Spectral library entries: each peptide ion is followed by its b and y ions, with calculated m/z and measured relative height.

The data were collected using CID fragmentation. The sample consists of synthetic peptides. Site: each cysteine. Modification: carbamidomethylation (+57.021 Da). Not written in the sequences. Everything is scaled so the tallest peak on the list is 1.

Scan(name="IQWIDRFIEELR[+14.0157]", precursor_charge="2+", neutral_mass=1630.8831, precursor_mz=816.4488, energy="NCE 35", masses=[242.150, 302.219, 410.732, 428.229, 431.261, 480.259, 488.782, 536.801, 541.313, 546.296, 560.304, 601.322, 602.838, 656.340, 665.843, 673.388, 695.878, 722.385, 759.907, 820.456, 959.510, 976.557, 1072.594, 1091.584, 1201.636, 1204.668, 1330.679, 1390.748, 1443.763], heights=[0.020, 0.460, 0.020, 0.060, 0.190, 0.080, 0.760, 0.030, 0.010, 0.140, 0.050, 0.020, 0.030, 0.080, 0.060, 0.140, 0.050, 0.030, 0.040, 0.070, 0.080, 0.090, 0.090, 0.020, 0.350, 0.020, 1.000, 0.010, 0.260], label=["b2", "y2", "y6++", "b3", "y3", "b7++", "y7++", "b8++", "b4", "y8++", "y4", "b9++", "y9++", "b5", "b10++", "y5", "y10++", "b11++", "y11++", "y6", "b7", "y7", "b8", "y8", "b9", "y9", "b10", "y10", "b11"])

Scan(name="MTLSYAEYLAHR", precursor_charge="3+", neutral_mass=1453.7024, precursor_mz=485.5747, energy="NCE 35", masses=[233.095, 312.178, 330.185, 383.215, 430.225, 496.299, 511.756, 555.272, 611.814, 640.803, 659.362, 662.338, 667.312], heights=[0.100, 0.020, 0.030, 0.050, 0.020, 0.020, 0.050, 0.260, 0.770, 0.010, 0.010, 1.000, 0.160], label=["b2", "y2", "y5++", "y3", "y7++", "y4", "y8++", "y9++", "y10++", "b11++", "y5", "y11++", "b6"])

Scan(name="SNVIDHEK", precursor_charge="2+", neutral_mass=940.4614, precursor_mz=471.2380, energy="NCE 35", masses=[147.113, 202.082, 276.155, 301.151, 370.701, 413.214, 414.235, 427.722, 528.241, 529.262, 641.325, 666.321, 740.394, 795.363], heights=[0.020, 0.650, 0.060, 0.360, 0.160, 0.130, 0.090, 0.130, 0.420, 0.090, 1.000, 0.090, 0.610, 0.090], label=["y1", "b2", "y2", "b3", "y6++", "y3", "b4", "y7++", "y4", "b5", "y5", "b6", "y6", "b7"])

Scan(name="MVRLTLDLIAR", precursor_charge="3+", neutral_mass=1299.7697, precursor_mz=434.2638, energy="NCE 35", masses=[175.119, 180.124, 231.116, 236.666, 246.156, 250.654, 294.179, 301.178, 350.721, 357.720, 359.240, 387.217, 401.245, 415.234, 457.787, 472.324, 500.301, 528.318, 535.838, 563.836, 585.372, 587.351, 601.349, 700.435, 714.433, 829.460, 942.544], heights=[0.070, 0.020, 0.070, 0.130, 0.530, 0.080, 0.140, 0.070, 0.110, 0.210, 1.000, 0.050, 0.070, 0.890, 0.150, 0.820, 0.050, 0.180, 0.370, 0.050, 0.400, 0.550, 0.170, 0.060, 0.200, 0.200, 0.090], label=["y1", "y3++", "b2", "y4++", "y2", "b4++", "y5++", "b5++", "y6++", "b6++", "y3", "b3", "y7++", "b7++", "y8++", "y4", "b4", "b9++", "y9++", "b10++", "y10++", "y5", "b5", "y6", "b6", "b7", "b8"])

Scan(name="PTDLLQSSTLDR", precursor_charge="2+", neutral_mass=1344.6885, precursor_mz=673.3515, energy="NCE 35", masses=[199.108, 290.146, 314.135, 403.230, 403.704, 427.219, 460.246, 504.278, 516.788, 540.303, 574.301, 591.310, 678.342, 755.393, 806.400, 842.425, 919.484, 943.473, 1032.568, 1056.557, 1147.595, 1171.584], heights=[0.020, 0.050, 0.220, 0.060, 0.020, 0.260, 0.030, 0.150, 0.020, 0.290, 0.040, 0.340, 0.230, 0.050, 1.000, 0.030, 0.690, 0.030, 0.170, 0.030, 0.140, 0.050], label=["b2", "y2", "b3", "y3", "y7++", "b4", "y8++", "y4", "y9++", "b5", "y10++", "y5", "y6", "b7", "y7", "b8", "y8", "b9", "y9", "b10", "y10", "b11"])

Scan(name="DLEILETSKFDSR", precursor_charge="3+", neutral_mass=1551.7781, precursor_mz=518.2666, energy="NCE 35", masses=[229.118, 262.151, 358.161, 377.178, 420.714, 471.245, 485.235, 524.246, 541.777, 584.329, 598.320, 646.324, 662.841, 713.372], heights=[0.130, 0.050, 0.080, 0.010, 0.020, 0.060, 0.090, 0.030, 0.280, 0.030, 0.440, 0.020, 1.000, 0.020], label=["b2", "y2", "b3", "y3", "y7++", "b4", "y8++", "y4", "y9++", "b5", "y10++", "b11++", "y11++", "b6"])

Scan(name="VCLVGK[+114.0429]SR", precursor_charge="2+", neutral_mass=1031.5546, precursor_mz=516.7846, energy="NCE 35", masses=[175.119, 260.106, 262.151, 373.190, 386.213, 387.235, 429.729, 467.250, 472.259, 504.289, 529.280, 561.310, 660.379, 771.418, 773.463, 858.450], heights=[0.040, 0.400, 0.120, 0.500, 0.020, 0.150, 0.020, 0.260, 0.270, 0.120, 0.040, 0.820, 0.700, 0.100, 1.000, 0.030], label=["y1", "b2", "y2", "b3", "b6++", "y6++", "b7++", "y7++", "b4", "y3", "b5", "y4", "y5", "b6", "y6", "b7"])

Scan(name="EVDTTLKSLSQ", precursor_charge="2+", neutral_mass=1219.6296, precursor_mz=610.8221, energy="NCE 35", masses=[229.118, 234.108, 344.145, 347.193, 388.729, 394.213, 434.225, 437.729, 439.253, 445.193, 494.271, 496.767, 537.787, 546.241, 562.320, 659.325, 675.404, 776.451, 787.420, 874.452, 877.499, 987.536, 992.526, 1074.568], heights=[0.065, 0.283, 0.033, 0.022, 0.011, 0.011, 0.120, 0.022, 0.011, 0.065, 0.054, 0.207, 0.098, 0.185, 1.000, 0.207, 0.511, 0.337, 0.141, 0.033, 0.141, 0.348, 0.283, 0.283], label=["b2", "y2", "b3", "y3", "y7++", "b7++", "y4", "b8++", "y8++", "b4", "b9++", "y9++", "b10++", "b5", "y5", "b6", "y6", "y7", "b7", "b8", "y8", "b9", "y9", "b10"])

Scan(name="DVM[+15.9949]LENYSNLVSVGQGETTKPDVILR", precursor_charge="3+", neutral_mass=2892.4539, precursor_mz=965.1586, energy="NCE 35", masses=[362.138, 475.222, 500.355, 521.816, 586.338, 604.265, 615.382, 678.878, 707.388, 712.435, 718.308, 756.923, 800.439, 840.530, 849.973, 881.371, 906.515, 941.578, 1007.052, 1042.625, 1082.446, 1088.584, 1091.520, 1140.047, 1145.605, 1171.668, 1195.530, 1197.560, 1210.127, 1228.690, 1247.094, 1266.669, 1294.598, 1340.187, 1381.630, 1413.770, 1480.699, 1537.720], heights=[0.120, 0.080, 0.070, 0.020, 0.030, 0.100, 0.060, 0.040, 0.590, 0.130, 0.070, 0.130, 0.670, 0.030, 0.250, 0.260, 0.180, 0.070, 0.810, 0.030, 0.030, 0.480, 0.020, 0.040, 1.000, 0.030, 0.100, 0.050, 0.640, 0.030, 0.020, 0.560, 0.120, 0.100, 0.030, 0.020, 0.040, 0.010], label=["b3", "b4", "y4", "y9++", "y10++", "b5", "y5", "y12++", "y13++", "y6", "b6", "y14++", "y15++", "y7", "y16++", "b7", "y17++", "y8", "y19++", "y9", "b9", "y20++", "b20++", "b21++", "y21++", "y10", "b10", "b22++", "y22++", "y11", "b23++", "y23++", "b11", "y24++", "b12", "y13", "b13", "b14"])